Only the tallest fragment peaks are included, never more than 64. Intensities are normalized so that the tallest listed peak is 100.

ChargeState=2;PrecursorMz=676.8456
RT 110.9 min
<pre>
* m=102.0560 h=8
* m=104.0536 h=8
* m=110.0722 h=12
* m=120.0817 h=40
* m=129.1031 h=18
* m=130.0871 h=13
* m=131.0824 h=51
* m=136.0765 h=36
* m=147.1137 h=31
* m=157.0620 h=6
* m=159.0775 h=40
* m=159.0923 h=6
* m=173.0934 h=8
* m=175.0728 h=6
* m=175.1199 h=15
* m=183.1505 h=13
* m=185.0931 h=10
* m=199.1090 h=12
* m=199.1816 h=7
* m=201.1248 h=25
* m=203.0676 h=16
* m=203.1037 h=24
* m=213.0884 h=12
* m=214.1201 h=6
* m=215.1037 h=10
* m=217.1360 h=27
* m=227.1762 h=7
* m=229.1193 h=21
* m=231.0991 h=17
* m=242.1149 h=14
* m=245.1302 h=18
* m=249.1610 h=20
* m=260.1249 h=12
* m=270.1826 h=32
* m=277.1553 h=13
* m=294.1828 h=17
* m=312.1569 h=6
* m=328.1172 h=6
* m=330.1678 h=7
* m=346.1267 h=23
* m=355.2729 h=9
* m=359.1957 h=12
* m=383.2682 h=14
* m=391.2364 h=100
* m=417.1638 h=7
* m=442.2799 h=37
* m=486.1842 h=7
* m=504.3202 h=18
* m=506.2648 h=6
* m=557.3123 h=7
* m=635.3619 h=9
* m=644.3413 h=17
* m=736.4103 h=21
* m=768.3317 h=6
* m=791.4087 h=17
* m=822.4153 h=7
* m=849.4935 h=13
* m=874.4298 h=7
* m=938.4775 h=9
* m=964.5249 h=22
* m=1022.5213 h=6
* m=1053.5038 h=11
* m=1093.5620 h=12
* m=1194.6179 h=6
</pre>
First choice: SATEDLTMLPFK
Probability: 99%
Elemental formula: C60H97N13O20S; Monoisotopic mass: 1351.6694 Da; Mass error: +5.4 ppm; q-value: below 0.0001; Source protein: 1-acyl-sn-glycerol-3-phosphate acyltransferase (SLC1, Q5AEL8); Taxon: Candida albicans; Precursor neutral mass: 1351.677 Da; Order taken from the database: S1-A2
What each peak is:
imm(E): 102.0560
imm(M): 104.0536
imm(F): 120.0817
y1-H2O: 129.1031
y1-NH3: 130.0871
a2: 131.0824
y1: 147.1137
b2: 159.0775
int. AT: 173.0934
int. DL-CO: 201.1248
int. TE-CO: 203.1037
int. TE-H2O: 213.0884
int. PF-CO: 217.1360
int. DL: 229.1193
int. TE: 231.0991
b3-H2O: 242.1149
int. PF: 245.1302
b3: 260.1249
y2-NH3: 277.1553
y2: 294.1828
int. DLT-H2O: 312.1569
int. TED-H2O: 328.1172
int. DLT: 330.1678
int. TED: 346.1267
y3: 391.2364
int. ATED: 417.1638
b5-H2O: 486.1842
y4: 504.3202
y5: 635.3619
y6: 736.4103
y7: 849.4935
y8: 964.5249
y9: 1093.5620
y10: 1194.6179

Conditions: Sample origin: Candida albicans. Isolated mitochondria; filter-aided sample preparation with trypsin digestion on 30 kDa spin filters; LC-MS/MS on an LTQ Orbitrap Elite. Experimental condition: material: isolated mitochondria; extract: FASP trypsin digest. Enzyme used for proteolysis: trypsin. Instrument: LTQ Orbitrap Elite, HCD.